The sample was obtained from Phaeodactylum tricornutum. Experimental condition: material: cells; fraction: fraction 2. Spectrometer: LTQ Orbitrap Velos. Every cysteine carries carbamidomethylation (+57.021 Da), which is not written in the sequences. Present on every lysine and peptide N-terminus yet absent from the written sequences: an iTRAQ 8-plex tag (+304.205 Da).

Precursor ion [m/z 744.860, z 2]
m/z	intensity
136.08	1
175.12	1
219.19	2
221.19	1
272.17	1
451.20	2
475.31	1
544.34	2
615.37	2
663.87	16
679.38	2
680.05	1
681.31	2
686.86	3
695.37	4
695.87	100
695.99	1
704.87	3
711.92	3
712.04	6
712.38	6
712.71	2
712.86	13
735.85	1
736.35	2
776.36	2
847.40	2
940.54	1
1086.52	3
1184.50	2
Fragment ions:
175.12	y1 +R
451.20	y3 +M[+15.9949]E
776.36	y6 +PID
847.40	y7 +A
475.31	b2 +GL
544.34	b3-H3PO4
615.37	b4-H3PO4
940.54	b7-H3PO4
695.87	precursor-H3PO4++
712.86	precursor-CH4SO++
735.85	precursor-H2O++
736.35	precursor-H2O++ iso1
Proposed peptide: GLS[+79.9663]APIDM[+15.9949]ER, probability 99%
Modified residues: phosphorylation on S3 and oxidation on M8
Molecular formula: C52[13C]7H102N16[15N]O23PS
Explained intensity: 69%
Bond coverage: 5 of 9
Observed mass: 1487.705 Da
Residues the ladder does not order: G1-L2, P5-D7, M8-E9